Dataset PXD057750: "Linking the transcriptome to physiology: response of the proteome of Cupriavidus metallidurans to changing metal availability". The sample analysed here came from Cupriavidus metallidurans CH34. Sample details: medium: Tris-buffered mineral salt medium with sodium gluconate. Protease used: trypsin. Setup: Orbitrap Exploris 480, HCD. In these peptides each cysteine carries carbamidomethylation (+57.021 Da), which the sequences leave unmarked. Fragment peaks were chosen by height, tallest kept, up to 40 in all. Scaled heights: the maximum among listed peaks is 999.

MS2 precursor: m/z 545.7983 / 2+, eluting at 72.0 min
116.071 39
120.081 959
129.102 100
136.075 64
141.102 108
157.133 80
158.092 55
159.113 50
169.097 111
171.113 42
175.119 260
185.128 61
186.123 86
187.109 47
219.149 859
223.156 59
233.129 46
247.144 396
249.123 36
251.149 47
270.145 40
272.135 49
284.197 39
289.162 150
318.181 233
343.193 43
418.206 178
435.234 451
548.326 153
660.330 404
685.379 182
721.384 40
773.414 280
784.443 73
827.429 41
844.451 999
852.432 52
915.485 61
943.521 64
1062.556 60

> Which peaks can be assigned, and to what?
  175.119 y1+
  289.162 y2+
  418.206 y3+
  660.330 y5+
  773.414 y6+
  844.451 y7+
  943.521 y8+
  247.144 b2+
  318.181 b3+
  158.092 y1-NH3+
  272.135 y2-NH3+
  827.429 y7-NH3+
  219.149 a2+
  157.133 int. AL-CO
  171.113 int. VA
  185.128 int. AL
  284.197 int. VAL
  120.081 imm F

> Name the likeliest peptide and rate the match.
FVALLEENR [very strong]

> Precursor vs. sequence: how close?
Since the calculated m/z is 545.7982, the error works out to +0.2 ppm.

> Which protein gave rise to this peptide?
GTP cyclohydrolase FolE2 2 (folE2-2, Q1LK35), residues 69 to 77.

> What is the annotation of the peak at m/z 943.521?
The m/z 943.521 peak is y8+, meaning the last 8 residues (VALLEENR), charge 1+.

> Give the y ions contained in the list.
y1, y2, y3, y5, y6, y7 and y8.